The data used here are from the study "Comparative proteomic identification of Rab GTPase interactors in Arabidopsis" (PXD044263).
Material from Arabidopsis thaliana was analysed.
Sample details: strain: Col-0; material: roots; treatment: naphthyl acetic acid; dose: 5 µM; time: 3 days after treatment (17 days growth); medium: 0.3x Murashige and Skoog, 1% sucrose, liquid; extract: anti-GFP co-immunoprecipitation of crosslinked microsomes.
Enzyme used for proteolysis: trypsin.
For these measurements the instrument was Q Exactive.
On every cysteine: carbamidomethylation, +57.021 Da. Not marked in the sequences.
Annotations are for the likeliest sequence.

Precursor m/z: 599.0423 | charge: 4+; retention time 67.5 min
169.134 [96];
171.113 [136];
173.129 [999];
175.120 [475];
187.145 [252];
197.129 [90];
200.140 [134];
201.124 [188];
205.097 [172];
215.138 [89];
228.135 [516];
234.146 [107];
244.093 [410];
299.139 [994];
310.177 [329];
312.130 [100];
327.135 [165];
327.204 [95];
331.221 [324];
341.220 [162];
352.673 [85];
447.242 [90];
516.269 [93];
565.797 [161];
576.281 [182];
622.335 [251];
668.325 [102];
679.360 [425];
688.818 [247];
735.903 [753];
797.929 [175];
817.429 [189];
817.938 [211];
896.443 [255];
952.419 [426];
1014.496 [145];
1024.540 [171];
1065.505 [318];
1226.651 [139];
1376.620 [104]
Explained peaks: 171.113 b2, 310.177 y2, 447.242 y3, 576.281 y4, 688.818 y11^2+, 952.419 y7, 1065.505 y8, 1376.620 y11
Likeliest peptide: IGVFGAEETISSHLNFDEHYK [probable, 90%]
Elemental formula: C108H157N27O35
Precursor mass error: +2.7 ppm
Matched intensity: 18%
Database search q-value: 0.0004
Order taken from the database: I1-G2, V3-I10, S11-H13, N15-D17, Y20-K21